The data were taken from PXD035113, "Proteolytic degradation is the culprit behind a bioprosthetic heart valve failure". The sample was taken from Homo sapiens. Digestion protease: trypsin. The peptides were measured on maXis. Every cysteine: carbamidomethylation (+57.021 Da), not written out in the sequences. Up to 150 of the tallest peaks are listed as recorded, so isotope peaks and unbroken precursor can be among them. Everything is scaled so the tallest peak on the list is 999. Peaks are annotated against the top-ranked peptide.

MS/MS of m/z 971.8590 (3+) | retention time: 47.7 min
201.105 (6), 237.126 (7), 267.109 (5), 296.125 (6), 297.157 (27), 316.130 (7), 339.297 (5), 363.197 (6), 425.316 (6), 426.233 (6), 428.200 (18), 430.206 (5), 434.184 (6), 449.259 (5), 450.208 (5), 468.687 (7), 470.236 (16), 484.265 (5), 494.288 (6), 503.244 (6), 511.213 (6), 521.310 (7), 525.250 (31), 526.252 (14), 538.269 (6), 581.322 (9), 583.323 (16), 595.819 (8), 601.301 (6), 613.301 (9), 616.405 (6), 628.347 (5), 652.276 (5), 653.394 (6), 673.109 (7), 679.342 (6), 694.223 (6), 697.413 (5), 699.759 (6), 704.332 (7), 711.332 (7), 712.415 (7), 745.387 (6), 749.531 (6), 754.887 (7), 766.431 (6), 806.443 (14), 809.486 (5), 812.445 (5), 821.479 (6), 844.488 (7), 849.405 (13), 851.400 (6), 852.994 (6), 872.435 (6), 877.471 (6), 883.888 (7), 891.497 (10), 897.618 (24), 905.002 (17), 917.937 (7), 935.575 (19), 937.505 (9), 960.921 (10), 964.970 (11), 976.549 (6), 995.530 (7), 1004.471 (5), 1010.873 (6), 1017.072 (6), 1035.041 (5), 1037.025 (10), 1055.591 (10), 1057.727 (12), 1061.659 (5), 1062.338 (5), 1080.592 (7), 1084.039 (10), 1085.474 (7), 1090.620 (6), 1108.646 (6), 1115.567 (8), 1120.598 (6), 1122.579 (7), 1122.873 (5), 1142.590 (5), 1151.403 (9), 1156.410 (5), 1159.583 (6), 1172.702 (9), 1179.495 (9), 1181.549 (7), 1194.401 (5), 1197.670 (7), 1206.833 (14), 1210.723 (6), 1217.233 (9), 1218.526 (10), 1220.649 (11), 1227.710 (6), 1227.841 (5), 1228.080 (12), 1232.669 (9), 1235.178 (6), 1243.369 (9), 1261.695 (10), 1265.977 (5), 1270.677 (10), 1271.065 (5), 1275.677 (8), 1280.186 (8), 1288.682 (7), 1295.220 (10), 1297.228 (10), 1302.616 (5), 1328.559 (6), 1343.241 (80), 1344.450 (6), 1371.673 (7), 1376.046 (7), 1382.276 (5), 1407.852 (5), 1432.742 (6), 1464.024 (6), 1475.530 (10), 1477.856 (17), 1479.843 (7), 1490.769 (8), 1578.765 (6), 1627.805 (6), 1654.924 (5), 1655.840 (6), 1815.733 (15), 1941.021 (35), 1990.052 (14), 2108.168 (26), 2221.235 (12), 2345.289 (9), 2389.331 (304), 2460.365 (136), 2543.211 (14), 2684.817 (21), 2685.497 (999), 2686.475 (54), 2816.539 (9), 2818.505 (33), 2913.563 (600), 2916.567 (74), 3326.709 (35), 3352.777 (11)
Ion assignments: [(201.105, "a2"), (267.109, "int. HE"), (297.157, "int. PQA"), (428.200, "int. MPQA"), (470.236, "y4"), (521.310, "y9-H2O 2+"), (525.250, "b5"), (526.252, "b5 13C"), (583.323, "y5"), (809.486, "y7"), (905.002, "y16 2+"), (1343.241, "y24 2+"), (1477.856, "y13"), (2108.168, "y18"), (2221.235, "y19"), (2389.331, "y21"), (2460.365, "y22"), (2685.497, "y24"), (2816.539, "y25"), (2913.563, "parent")]
Possible sequences:
1) PMPQAPALWIETTAYALLHLLLHEGK, 90%
PTMs: none | Formula: C137H213N33O35S | Theoretical neutral mass: 2912.5623 Da | Error: -2.4 ppm | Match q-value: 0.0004 | Neutral mass: 2912.555 Da | Cleavage: one end was not made by the enzyme | Residues whose order the peaks leave open: P3-Q4, P6-A7, W9-I10, E11-T13, A14-H19, H23-K26